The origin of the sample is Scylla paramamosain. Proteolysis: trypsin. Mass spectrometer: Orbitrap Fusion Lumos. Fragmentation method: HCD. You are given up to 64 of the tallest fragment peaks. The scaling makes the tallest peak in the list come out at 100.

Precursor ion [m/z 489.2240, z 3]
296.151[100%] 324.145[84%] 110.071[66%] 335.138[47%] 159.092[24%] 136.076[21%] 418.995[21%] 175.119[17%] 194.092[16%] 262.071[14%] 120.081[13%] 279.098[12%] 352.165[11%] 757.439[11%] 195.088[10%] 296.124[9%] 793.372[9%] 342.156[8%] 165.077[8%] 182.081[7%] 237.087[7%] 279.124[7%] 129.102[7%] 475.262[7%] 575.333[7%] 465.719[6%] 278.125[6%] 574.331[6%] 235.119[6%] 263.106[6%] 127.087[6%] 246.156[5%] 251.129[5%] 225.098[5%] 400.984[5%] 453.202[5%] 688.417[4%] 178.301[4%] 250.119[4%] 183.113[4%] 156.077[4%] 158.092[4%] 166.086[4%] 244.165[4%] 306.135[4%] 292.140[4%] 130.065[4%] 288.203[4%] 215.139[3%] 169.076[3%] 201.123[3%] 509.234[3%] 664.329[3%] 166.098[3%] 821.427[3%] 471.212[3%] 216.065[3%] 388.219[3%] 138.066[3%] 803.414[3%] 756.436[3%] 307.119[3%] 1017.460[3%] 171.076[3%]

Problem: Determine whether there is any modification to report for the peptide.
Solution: Nope.

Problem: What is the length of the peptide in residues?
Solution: Residue count: 13.

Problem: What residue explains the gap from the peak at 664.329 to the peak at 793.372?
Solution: The match is glutamate (E): gap 129.043, residue mass 129.043.

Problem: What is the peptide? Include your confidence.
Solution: {"DGYISHEEFSGPK": 0.95}

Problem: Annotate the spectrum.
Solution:
| m/z | ion |
|---|---|
| 110.071 | imm(H) |
| 136.076 | imm(Y) |
| 120.081 | imm(F) |
| 793.372 | y7 |
| 129.102 | y1-H2O |
| 465.719 | y8++ |
| 244.165 | y2 |
| 509.234 | y9++ |
| 664.329 | y6 |
| 388.219 | y4 |
| 1017.460 | y9 |